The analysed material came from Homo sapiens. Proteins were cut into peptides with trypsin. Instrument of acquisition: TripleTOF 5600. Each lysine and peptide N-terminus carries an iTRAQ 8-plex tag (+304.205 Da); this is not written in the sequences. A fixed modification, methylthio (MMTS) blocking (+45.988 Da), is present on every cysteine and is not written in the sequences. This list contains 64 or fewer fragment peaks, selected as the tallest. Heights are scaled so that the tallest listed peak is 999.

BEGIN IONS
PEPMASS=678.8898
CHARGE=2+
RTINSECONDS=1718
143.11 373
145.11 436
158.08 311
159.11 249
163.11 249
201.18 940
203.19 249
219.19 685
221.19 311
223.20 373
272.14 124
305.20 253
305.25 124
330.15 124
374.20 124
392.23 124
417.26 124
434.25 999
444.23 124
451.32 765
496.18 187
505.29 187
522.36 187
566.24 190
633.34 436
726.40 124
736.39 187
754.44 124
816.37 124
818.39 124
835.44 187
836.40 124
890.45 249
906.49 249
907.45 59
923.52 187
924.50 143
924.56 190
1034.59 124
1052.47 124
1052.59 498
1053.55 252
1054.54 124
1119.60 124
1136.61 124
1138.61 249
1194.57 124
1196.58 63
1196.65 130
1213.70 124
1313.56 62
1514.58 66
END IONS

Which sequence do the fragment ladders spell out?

In neutral form, the 2+ precursor at m/z 678.8898 has a mass of 1355.765 Da.

y ladder (C-terminus first), start = water + proton (19.018):
y1 451.32: +432.30 = K(+304.21)
y2 522.36: +71.04 = A
y ion 923.52: +401.16 = residues not identified by this step
Beyond the last y ion, up to the whole peptide (MH+): 433.25 = E with the terminal +304.21

b ladder as read from the N-terminus, with a proton (1.007) as the base:
b1 434.25: +433.24 = E with the terminal +304.21
b2 505.29: +71.04 = A
b3 633.34: +128.05 = Q

b 633.34 plus y 522.36 differs from the neutral mass plus two protons by 202.08 = a gap that could be A + M, or T + T

Combined: EAQ(202.08 Da)AK. These steps give only the mass of each gap.

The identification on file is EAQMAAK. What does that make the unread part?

MA accounts for the 202.08 gap (calc. 202.078).
Its calculated mass is 1355.769 Da, and the precursor gives 1355.765.

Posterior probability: 0.95
Peak labels: 451.32 is y1, 522.36 is y2, 923.52 is y6, 434.25 is b1, 505.29 is b2, 633.34 is b3, 835.44 is b5, 906.49 is y6-NH3, 818.39 is b5-NH3